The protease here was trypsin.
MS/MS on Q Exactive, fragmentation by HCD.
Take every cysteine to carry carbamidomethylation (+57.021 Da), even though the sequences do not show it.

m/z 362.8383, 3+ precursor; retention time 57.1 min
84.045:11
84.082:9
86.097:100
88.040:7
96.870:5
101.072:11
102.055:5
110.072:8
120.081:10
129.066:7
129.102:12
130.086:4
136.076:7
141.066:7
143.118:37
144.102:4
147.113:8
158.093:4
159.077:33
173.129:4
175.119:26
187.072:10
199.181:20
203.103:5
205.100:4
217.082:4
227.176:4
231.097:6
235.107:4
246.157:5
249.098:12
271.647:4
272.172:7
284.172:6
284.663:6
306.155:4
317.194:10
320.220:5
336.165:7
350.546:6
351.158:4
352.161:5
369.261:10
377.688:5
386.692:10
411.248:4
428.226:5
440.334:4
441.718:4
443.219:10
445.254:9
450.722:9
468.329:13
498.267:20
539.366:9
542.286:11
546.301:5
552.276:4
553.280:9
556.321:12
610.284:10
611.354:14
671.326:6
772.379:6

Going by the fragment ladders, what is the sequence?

The precursor at m/z 362.8383, charge 3+, has a neutral mass of 1085.493 Da.

From the C-terminus, the y series, with water plus one proton (19.018) as its origin:
y1 175.119: +156.101 = R
y2 306.155: +131.036 = M
y3 443.219: +137.064 = H
y4 542.286: +99.067 = V
y5 671.326: +129.040 = E
y6 772.379: +101.053 = T
Subtract the last y ion from the whole peptide (MH+): 314.12 = a mass that would fit Q + W

Combined: [gap 314.12]TEVHMR. These steps give only the mass of each gap.

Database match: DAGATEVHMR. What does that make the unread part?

314.12: DAGA, 314.123 by calculation
Peptide mass: 1085.492 Da (calculated).

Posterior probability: 99%
Ions assigned: 84.045 is imm(E-H2O) | 88.040 is a1 | 102.055 is imm(E) | 110.072 is imm(H) | 158.093 is y1-NH3 | 159.077 is a2 | 175.119 is y1 | 187.072 is b2 | 271.647 is y4 2+ | 306.155 is y2 | 336.165 is y5 2+ | 377.688 is y6-H2O 2+ | 386.692 is y6 2+ | 441.718 is y8-H2O 2+ | 443.219 is y3 | 450.722 is y8 2+ | 542.286 is y4 | 671.326 is y5 | 772.379 is y6